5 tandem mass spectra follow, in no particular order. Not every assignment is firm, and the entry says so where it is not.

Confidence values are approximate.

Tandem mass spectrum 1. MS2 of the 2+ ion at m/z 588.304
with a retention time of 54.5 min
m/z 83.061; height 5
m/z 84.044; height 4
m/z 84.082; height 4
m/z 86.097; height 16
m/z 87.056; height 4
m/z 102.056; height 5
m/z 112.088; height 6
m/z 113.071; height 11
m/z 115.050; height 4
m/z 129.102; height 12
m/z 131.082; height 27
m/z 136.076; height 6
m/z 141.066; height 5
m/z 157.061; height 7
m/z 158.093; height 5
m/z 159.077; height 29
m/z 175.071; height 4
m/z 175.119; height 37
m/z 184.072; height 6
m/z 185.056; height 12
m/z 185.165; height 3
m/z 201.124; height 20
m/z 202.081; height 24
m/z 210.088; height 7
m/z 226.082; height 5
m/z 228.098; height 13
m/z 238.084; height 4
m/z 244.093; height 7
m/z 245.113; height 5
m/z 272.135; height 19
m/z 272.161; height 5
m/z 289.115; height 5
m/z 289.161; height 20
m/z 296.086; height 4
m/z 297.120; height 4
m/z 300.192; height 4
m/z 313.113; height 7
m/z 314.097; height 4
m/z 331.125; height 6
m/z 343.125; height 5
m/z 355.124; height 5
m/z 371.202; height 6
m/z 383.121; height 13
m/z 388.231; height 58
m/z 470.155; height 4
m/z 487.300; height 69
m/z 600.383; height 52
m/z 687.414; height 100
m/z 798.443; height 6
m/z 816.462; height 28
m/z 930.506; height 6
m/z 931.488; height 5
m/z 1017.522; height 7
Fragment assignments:
| m/z | ion |
|---|---|
| 84.044 | imm E-H2O |
| 86.097 | imm L/I |
| 87.056 | imm N |
| 102.056 | imm E |
| 112.088 | imm R-NH3 |
| 131.082 | a2 |
| 141.066 | b2-H2O |
| 157.061 | int. SS-H2O |
| 158.093 | y1-NH3 |
| 159.077 | b2 |
| 175.071 | int. SS |
| 175.119 | y1 |
| 184.072 | int. SN-H2O |
| 201.124 | int. SL |
| 202.081 | int. SN |
| 226.082 | int. NE-H2O |
| 228.098 | b3-H2O |
| 244.093 | int. NE |
| 272.135 | y2-NH3 |
| 289.115 | int. SSN |
| 289.161 | y2 |
| 300.192 | int. SLV |
| 313.113 | int. SNE-H2O |
| 331.125 | int. SNE |
| 343.125 | b4-NH3 |
| 371.202 | y3-NH3 |
| 388.231 | y3 |
| 487.300 | y4 |
| 600.383 | y5 |
| 687.414 | y6 |
| 798.443 | y7-H2O |
| 816.462 | y7 |
| 930.506 | y8 |
| 1017.522 | y9 |
Putative IDs:
* ASSNESLVVNR: very high, 99%

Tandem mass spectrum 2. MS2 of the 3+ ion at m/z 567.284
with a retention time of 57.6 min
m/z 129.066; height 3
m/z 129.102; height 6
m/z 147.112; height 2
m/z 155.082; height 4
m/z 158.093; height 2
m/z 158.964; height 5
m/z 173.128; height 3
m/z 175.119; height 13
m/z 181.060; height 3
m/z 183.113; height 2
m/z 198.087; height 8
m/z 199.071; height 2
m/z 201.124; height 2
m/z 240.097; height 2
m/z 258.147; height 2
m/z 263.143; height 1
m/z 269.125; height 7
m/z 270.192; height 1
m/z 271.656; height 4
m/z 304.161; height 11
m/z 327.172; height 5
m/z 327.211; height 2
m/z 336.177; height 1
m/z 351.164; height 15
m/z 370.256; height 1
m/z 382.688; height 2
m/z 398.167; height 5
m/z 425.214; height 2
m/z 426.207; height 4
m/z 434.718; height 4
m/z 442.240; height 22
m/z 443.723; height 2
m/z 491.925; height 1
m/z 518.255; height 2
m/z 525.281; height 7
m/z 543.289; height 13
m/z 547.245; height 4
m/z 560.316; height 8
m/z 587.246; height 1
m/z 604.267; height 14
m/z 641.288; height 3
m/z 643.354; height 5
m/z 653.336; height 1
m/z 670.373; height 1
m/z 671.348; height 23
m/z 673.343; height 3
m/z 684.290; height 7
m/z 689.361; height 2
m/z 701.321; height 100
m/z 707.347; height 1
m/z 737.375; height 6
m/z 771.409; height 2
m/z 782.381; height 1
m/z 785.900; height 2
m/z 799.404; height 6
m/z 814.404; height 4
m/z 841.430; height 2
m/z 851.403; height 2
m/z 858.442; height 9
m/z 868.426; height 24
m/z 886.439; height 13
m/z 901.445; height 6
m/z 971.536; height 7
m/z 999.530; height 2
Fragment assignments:
| m/z | ion |
|---|---|
| 155.082 | int. PG |
| 158.093 | y1-NH3 |
| 173.128 | int. SI-CO |
| 175.119 | y1 |
| 183.113 | int. SI-H2O |
| 201.124 | int. SI |
| 263.143 | b5-H2O++ |
| 269.125 | int. PGN |
| 270.192 | b2 |
| 304.161 | y2 |
| 327.172 | b6-H2O++ |
| 327.211 | b3 |
| 336.177 | b6++ |
| 351.164 | y6++ |
| 398.167 | int. PGNE |
| 425.214 | b4-NH3 |
| 434.718 | b8-H2O++ |
| 442.240 | b4 |
| 443.723 | b8++ |
| 525.281 | b5-H2O |
| 543.289 | b5 |
| 547.245 | y4 |
| 587.246 | y5-NH3 |
| 604.267 | y5 |
| 643.354 | a6 |
| 653.336 | b6-H2O |
| 671.348 | b6 |
| 684.290 | y6-NH3 |
| 701.321 | y6 |
| 771.409 | a7 |
| 782.381 | b7-NH3 |
| 799.404 | b7 |
| 814.404 | y7 |
| 858.442 | a8 |
| 868.426 | b8-H2O |
| 886.439 | b8 |
| 901.445 | y8 |
| 999.530 | b9 |
Putative IDs:
* RLGDTQQSIPGNEER: very high, 99%

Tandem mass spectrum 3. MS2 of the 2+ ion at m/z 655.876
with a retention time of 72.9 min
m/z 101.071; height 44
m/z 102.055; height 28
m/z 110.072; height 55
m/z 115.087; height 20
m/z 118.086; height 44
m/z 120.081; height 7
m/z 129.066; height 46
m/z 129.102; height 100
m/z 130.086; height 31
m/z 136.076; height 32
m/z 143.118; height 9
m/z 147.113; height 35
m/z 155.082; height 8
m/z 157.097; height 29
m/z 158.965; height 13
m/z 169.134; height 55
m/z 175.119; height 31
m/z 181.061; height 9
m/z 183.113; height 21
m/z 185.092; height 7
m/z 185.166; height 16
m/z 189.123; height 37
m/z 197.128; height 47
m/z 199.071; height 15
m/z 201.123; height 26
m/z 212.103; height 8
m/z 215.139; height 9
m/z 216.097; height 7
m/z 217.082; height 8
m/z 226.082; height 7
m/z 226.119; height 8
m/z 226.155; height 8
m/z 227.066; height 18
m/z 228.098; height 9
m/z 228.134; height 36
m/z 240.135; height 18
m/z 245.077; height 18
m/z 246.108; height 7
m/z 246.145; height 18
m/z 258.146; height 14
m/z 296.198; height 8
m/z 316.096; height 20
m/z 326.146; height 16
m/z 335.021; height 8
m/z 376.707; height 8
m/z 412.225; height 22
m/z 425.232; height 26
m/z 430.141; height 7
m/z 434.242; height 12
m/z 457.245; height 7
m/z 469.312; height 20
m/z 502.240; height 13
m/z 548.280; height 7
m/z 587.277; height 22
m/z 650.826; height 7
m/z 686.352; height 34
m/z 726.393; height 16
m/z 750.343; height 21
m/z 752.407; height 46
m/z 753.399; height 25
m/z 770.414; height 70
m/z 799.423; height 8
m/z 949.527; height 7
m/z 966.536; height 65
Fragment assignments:
| m/z | ion |
|---|---|
| 101.071 | imm Q |
| 118.086 | y1 |
| 183.113 | b2-NH3 |
| 189.123 | y2 |
| 228.134 | y3-H2O |
| 246.145 | y3 |
| 296.198 | int. PVV |
| 376.707 | b9-H2O++ |
| 425.232 | b10-H2O++ |
| 434.242 | b10++ |
| 752.407 | b9-H2O |
| 770.414 | b9 |
| 966.536 | b11 |
Putative IDs:
* KAVQGGGATPVVGAV: high, 90%

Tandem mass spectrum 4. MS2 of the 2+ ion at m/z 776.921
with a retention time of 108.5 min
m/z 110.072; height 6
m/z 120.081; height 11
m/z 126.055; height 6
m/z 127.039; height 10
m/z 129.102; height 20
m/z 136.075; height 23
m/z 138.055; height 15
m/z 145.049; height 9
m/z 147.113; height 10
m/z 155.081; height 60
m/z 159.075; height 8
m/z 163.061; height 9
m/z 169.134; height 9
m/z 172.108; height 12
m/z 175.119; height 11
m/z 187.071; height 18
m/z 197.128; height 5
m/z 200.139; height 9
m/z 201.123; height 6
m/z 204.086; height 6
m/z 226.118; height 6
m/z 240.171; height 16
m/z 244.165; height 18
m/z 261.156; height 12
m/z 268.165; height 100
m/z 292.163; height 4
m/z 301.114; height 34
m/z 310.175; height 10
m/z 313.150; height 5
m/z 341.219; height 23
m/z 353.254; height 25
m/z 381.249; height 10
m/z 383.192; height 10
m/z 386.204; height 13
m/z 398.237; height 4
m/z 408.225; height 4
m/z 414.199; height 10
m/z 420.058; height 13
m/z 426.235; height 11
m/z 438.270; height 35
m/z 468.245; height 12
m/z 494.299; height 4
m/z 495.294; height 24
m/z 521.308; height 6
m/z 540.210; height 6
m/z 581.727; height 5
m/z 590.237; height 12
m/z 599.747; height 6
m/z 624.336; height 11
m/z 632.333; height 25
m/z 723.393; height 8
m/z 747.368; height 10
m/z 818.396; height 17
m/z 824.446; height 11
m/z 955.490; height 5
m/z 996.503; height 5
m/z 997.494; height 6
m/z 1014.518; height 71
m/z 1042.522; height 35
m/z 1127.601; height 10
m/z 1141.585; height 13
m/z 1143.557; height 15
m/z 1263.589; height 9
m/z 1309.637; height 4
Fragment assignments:
| m/z | ion |
|---|---|
| 129.102 | y1-H2O |
| 147.113 | y1 |
| 159.075 | b2 |
| 261.156 | y2 |
| 268.165 | int. PGL |
| 313.150 | b4 |
| 381.249 | int. PGLL |
| 383.192 | int. PVAN(deam) |
| 398.237 | a5 |
| 408.225 | b5-H2O |
| 426.235 | b5 |
| 521.308 | b6-H2O |
| 632.333 | y6 |
| 747.368 | y7 |
| 818.396 | y8 |
| 996.503 | y10-H2O |
| 997.494 | y10-NH3 |
| 1014.518 | y10 |
| 1127.601 | y11 |
Putative IDs:
* ASPGLLPVAN(deam)GNSLNK: very high, 98%

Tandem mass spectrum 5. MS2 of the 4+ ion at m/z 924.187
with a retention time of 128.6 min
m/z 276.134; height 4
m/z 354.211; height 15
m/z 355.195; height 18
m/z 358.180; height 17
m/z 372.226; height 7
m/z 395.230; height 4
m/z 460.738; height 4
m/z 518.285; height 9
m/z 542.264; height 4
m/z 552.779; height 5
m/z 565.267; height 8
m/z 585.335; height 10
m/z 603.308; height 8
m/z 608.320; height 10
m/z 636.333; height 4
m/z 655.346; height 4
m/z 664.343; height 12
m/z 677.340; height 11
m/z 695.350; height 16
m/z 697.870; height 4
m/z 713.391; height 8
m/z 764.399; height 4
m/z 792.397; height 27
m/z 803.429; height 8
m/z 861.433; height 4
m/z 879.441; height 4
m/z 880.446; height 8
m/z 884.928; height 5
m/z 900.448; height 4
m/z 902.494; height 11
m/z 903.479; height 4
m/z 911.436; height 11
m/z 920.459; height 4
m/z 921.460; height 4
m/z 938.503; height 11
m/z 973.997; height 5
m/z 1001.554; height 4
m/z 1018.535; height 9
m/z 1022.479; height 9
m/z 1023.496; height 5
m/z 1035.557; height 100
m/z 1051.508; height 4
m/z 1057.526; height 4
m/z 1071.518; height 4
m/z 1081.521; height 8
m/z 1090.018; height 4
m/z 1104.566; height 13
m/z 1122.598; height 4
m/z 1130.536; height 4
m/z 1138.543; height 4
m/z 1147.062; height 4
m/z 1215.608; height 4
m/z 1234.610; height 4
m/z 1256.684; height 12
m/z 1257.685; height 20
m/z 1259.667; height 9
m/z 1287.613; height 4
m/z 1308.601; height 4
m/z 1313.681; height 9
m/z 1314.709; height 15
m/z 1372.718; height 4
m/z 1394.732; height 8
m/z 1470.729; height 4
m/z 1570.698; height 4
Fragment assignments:
| m/z | ion |
|---|---|
| 354.211 | y3-H2O |
| 355.195 | y3-NH3 |
| 358.180 | int. PLM(ox) |
| 372.226 | y3 |
| 395.230 | int. PSPL |
| 518.285 | y9++ |
| 542.264 | int. PSPLM(ox) |
| 585.335 | y5 |
| 608.320 | int. PLM(ox)IH |
| 655.346 | int. PSPLM(ox)I |
| 664.343 | int. PPQQNV |
| 695.350 | int. PLM(ox)IHS |
| 713.391 | y6 |
| 884.928 | y15++ |
| 938.503 | y8 |
| 1018.535 | y9-NH3 |
| 1022.479 | y17++ |
| 1035.557 | y9 |
| 1071.518 | y27+++ |
| 1104.566 | y10-H3PO4 |
| 1287.613 | b12-NH3 |
| 1470.729 | y13-H3PO4 |
Putative IDs:
* EAPSPLM(ox)IHSPQMSQFQSLTHQS(ph)PPQQNVQPK: very low, 30%
* EAPSPLM(ox)IHSPQMSQFQS(ph)LTHQSPPQQNVQPK: very low, 20%
* EAPSPLMIHSPQM(ox)SQFQS(ph)LTHQSPPQQNVQPK: very low, 15%
* EAPSPLM(ox)IHSPQMSQFQSLT(ph)HQSPPQQNVQPK: very low, 10%
The peaks do not settle the modification site.

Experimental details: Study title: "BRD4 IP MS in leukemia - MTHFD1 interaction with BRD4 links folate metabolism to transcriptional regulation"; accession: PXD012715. Derived from Homo sapiens. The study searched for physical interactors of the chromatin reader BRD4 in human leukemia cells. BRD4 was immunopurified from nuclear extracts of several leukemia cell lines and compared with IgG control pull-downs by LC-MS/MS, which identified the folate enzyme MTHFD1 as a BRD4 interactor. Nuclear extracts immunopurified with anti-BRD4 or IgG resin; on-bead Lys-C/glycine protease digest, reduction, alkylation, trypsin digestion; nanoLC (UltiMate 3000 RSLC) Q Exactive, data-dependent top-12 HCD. Experimental condition: strain: MV4-11; material: nuclear extract of leukemia cells; treatment: anti-BRD4 pull-down; extract: BRD4 immunopurification, on-bead digest. Enzyme used for proteolysis: trypsin. Acquisition details: instrument Q Exactive, fragmentation HCD.